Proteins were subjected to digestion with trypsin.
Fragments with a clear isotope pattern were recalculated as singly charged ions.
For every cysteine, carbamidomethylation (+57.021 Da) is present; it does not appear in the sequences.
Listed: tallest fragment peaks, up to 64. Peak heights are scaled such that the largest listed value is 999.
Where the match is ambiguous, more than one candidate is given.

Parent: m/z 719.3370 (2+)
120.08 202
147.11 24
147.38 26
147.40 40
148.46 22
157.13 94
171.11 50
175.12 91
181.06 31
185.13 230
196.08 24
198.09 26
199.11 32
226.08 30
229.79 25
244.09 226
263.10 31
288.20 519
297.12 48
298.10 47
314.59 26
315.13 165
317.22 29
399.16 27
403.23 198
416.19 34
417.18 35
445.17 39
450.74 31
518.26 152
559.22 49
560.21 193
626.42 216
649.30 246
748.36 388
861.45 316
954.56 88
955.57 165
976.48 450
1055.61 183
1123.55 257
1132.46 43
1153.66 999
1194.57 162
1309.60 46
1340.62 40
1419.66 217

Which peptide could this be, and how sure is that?
1. QDAFDIVMN[Deamidated]DIR | 99%

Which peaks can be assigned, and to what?
120.08  Imm-F
175.12  y1
226.08  b2-H2O
244.09  b2
263.10  internal FD
288.20  y2
297.12  b3-H2O
298.10  b3-NH3
315.13  b3
403.23  y3
445.17  b4-NH3
518.26  y4
559.22  b5-H2O
560.21  b5-NH3
649.30  y5
748.36  y6
861.45  y7
976.48  y8
1123.55  y9
1132.46  b10-H2O
1194.57  y10
1309.60  y11